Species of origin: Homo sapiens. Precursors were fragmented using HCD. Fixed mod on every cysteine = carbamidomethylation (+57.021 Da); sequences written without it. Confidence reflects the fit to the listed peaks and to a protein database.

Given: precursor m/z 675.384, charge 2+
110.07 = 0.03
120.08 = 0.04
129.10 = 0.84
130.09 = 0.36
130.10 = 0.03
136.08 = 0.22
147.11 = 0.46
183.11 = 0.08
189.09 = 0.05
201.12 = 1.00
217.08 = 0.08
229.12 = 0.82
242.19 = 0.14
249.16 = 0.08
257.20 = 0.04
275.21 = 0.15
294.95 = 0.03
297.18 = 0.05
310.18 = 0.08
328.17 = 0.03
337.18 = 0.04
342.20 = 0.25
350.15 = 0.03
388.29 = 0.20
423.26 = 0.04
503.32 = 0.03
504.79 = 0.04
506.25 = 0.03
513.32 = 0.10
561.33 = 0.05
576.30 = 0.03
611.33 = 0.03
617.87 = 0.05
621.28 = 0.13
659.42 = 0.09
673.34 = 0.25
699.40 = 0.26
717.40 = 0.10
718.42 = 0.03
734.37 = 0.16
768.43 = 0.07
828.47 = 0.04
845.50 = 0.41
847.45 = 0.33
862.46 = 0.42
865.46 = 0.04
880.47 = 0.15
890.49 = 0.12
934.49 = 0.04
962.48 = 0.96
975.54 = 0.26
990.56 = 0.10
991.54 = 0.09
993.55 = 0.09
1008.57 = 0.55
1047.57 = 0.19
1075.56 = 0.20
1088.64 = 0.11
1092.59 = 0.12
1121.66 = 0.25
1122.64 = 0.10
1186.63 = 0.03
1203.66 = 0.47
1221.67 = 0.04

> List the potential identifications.
DLLYWRDIKK
P(correct): 99%

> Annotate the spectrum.
y1: 147.11
y2: 275.21
y3: 388.29
y4: 503.32
y5: 659.42
y6: 845.50
y7: 1008.57
y7(2+): 504.79
y8: 1121.66
y8(2+): 561.33
y9(2+): 617.87
b2: 229.12
b3: 342.20
b6: 847.45
b7: 962.48
b8: 1075.56
b9: 1203.66
y1-H2O: 129.10
y1-NH3: 130.09
y2-H2O: 257.20
y6-NH3: 828.47
y7-H2O: 990.56
y7-NH3: 991.54
b5-H2O: 673.34
b9-NH3: 1186.63
a2: 201.12
a7: 934.49
a8: 1047.57
internal IK: 242.19
internal YW: 350.15
internal YWR: 506.25
internal RDIK: 513.32
internal YWRD: 621.28
imm(Y): 136.08